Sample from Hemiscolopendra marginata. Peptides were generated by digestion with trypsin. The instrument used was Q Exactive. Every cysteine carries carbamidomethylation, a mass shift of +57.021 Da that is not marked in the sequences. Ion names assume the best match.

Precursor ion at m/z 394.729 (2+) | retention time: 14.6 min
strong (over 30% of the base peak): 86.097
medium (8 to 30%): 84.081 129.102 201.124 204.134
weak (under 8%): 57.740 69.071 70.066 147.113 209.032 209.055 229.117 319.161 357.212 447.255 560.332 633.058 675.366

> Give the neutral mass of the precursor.
787.443 Da = 2 × (m/z − 1.00728).

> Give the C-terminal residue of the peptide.
Lysine, written K.

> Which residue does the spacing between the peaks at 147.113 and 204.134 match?
Peak-to-peak difference 57.021; matches glycine (G), residue mass 57.021.

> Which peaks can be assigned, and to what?
y1 +K 147.113
y2 +G 204.134
y3 +D 319.161
y4 +K 447.255
y5 +I 560.332
y6 +D 675.366
b2 +ID 229.117
y1-H2O 129.102
a2 201.124
DIK internal 357.212
Imm-K-NH3 84.081
Imm-L/I 86.097

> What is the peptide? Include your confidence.
IDIKDGK (confidence 0.99)

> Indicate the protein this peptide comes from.
SLPTX16 (A0A646QCL1), residues 32 to 38.

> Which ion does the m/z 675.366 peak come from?
For m/z 675.366, the assignment is y6: the last 6 residues (DIKDGK), charge 1+.

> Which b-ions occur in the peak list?
b2.